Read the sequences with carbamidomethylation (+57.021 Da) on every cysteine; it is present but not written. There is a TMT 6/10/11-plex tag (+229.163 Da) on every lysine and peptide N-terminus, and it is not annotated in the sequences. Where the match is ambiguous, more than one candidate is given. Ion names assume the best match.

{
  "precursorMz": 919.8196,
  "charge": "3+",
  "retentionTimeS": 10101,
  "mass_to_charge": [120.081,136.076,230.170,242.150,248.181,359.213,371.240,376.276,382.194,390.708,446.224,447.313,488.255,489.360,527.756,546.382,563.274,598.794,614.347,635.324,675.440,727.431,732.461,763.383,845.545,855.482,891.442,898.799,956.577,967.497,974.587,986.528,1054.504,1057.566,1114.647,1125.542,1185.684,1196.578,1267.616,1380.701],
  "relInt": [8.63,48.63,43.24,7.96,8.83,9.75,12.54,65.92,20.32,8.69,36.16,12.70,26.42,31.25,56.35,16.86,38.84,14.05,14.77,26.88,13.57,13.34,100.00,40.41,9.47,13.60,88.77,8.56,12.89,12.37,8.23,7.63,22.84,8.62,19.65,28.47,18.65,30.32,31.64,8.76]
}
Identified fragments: [(120.081, "immonium F"), (136.076, "immonium Y"), (230.170, "intact tag"), (242.150, "LQ internal"), (359.213, "b1"), (376.276, "y1"), (488.255, "b2"), (489.360, "y2"), (635.324, "b3"), (675.440, "y3"), (732.461, "y4"), (763.383, "b4"), (845.545, "y5"), (891.442, "b5"), (956.577, "y6-H2O"), (974.587, "y6"), (1054.504, "b6"), (1114.647, "y8-CH4SO"), (1125.542, "b7"), (1185.684, "y9-CH4SO"), (1196.578, "b8"), (1267.616, "b9"), (1380.701, "b10")]
Proposed sequence: EEFQQYAAALQAGM(+15.99)EIGWLK
Conf.: confident, 99%
Molecular formula: C120[13C]8H195N27[15N]2O36S; Error: +4.4 ppm; Matched intensity: 70%; Bonds covered: 16 of 19; Neutral mass: 2756.437 Da

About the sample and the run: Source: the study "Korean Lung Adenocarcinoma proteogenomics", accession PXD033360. The sample originates from Homo sapiens. Sample conditions: material: lung tissue; clinical group: never-smoker lung adenocarcinoma without EGFR or ALK alteration; extract: tryptic peptides, high-pH reversed-phase fraction, global proteome; fraction: 9. Protein cleavage by trypsin. The fragmentation method was HCD, and the measurements were made on Q Exactive.